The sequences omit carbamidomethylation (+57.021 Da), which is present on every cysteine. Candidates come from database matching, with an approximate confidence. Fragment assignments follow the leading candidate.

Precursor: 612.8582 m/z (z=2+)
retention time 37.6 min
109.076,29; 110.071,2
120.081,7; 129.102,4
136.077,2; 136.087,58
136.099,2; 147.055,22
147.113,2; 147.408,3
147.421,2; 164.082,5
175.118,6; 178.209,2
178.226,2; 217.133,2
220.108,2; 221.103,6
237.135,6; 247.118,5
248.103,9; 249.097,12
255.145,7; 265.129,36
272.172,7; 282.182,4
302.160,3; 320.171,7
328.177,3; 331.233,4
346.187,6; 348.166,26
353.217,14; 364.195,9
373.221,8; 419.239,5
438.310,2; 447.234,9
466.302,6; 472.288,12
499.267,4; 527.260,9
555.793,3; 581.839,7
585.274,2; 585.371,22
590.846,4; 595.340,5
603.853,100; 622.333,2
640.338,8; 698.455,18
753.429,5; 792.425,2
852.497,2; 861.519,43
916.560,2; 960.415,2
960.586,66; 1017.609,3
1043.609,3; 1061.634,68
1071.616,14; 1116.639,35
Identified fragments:
175.12,y1 +R
272.17,y2 +P
373.22,y3 +T
472.29,y4 +V
585.37,y5 +L
698.46,y6 +L
861.52,y7 +Y
960.59,y8 +V
1061.63,y9 +T
164.08,b1 +[+26.0157]-H
265.13,b2 +T
364.20,b3 +V
527.26,b4 +Y
640.34,b5 +L
753.43,b6 +L
852.50,b7 +V
255.15,y2-17
247.12,b2-18
346.19,b3-18
622.33,b5-18
136.09,a1
237.14,a2
499.27,a4
603.85,parent-18(2+)
110.07,H immonium
136.08,Y immonium
Possible peptides:
* [+26.0157]-HTVYLLVTPR (more likely than not, 75%)

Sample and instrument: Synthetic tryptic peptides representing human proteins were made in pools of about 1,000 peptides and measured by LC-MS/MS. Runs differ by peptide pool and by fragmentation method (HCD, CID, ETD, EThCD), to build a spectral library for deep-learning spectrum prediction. The instrument in this experiment was Orbitrap Fusion ETD; ions were fragmented by HCD. Material: synthetic peptides.